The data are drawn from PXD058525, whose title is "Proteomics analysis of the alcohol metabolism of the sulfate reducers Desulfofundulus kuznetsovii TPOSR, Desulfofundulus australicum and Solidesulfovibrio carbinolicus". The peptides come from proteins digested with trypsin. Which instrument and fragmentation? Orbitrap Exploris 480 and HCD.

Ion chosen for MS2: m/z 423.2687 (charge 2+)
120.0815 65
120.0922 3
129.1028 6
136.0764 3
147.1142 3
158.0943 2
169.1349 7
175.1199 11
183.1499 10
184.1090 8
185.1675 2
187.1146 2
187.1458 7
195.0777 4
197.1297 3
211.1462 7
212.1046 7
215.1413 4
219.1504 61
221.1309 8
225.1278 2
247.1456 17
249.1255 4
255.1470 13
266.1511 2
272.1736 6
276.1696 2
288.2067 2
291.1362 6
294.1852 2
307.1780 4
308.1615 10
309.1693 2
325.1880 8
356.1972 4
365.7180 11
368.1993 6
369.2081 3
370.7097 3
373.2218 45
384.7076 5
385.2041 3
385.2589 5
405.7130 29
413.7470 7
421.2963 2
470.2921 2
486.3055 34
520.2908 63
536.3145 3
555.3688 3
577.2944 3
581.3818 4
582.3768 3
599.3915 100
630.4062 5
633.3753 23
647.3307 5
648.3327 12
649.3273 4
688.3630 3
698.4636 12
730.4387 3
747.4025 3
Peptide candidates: {"FVLTIPR": "99%"}
Elemental formula: C41H68N10O9; Monoisotopic mass: 844.5171 Da; Share of listed intensity explained: 51%; Bonds covered: 6 of 6; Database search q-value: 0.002; Neutral mass: 844.523 Da
Fragment matches:
599.3915 → y5
120.0815 → imm F
219.1504 → a2
486.3055 → y4
247.1456 → b2
255.1470 → y2-NH3
698.4636 → y6
175.1199 → y1
183.1499 → int. IP-CO
211.1462 → int. IP
187.1458 → int. LT-CO
272.1736 → y2
385.2589 → y3
215.1413 → int. LT
581.3818 → y5-H2O
197.1297 → int. LT-H2O
158.0943 → y1-NH3